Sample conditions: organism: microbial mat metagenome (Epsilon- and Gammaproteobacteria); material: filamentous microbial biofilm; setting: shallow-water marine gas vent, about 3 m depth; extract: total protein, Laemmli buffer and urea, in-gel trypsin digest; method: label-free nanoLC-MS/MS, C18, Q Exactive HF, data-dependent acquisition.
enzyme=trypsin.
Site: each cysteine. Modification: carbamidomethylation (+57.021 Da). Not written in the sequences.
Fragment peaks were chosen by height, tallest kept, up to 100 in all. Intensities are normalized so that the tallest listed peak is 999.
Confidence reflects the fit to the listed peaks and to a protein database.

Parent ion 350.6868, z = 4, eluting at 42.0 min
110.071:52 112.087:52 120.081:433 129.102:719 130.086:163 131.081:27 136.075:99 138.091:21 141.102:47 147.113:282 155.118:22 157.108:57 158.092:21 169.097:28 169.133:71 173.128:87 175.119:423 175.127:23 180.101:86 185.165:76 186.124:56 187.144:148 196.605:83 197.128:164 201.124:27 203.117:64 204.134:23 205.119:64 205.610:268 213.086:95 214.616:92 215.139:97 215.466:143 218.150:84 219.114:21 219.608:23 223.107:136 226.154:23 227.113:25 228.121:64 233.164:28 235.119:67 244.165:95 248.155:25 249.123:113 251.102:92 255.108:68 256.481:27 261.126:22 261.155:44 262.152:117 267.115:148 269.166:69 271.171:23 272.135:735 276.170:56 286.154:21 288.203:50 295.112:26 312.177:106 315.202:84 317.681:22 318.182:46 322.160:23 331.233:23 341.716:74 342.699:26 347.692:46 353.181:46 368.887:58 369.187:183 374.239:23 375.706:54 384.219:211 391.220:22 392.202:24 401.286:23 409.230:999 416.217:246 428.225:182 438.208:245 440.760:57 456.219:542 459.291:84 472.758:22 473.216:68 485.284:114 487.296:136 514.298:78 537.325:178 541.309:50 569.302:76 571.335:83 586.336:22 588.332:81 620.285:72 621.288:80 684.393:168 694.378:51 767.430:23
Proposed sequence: RDPSIM(ox)FKPHR - very strong
PTMs: oxidation on M6 | Monoisotopic mass: 1398.7190 Da | Error: -0.7 ppm | Share of listed intensity explained: 54% | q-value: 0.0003 | Residues the ladder does not order: R1-D2
Matched peaks:
mz,ion
110.07,imm H
112.09,imm R-NH3
120.08,imm F
157.11,y1-H2O
158.09,y1-NH3
173.13,internal SI-CO
175.12,y1
196.61,y3-NH3++
201.12,internal SI
205.12,y3++
213.09,internal DP
219.61,b4-H2O++
226.15,internal KP
235.12,internal PH
255.11,b2-NH3
261.13,internal IM(ox)
267.12,internal M(ox)F-CO
269.17,y4++
272.14,b2
276.17,internal FK
295.11,internal M(ox)F
312.18,y2
342.70,y5++
369.19,b3
384.22,y6-CH4SO++
391.22,y3-H2O
392.20,y3-NH3
409.23,y3
416.22,y6++
428.23,a4
438.21,b4-H2O
440.76,y7-CH4SO++
456.22,b4
472.76,y7++
537.33,y4
541.31,a5
569.30,b5
684.39,y5
767.43,y6-CH4SO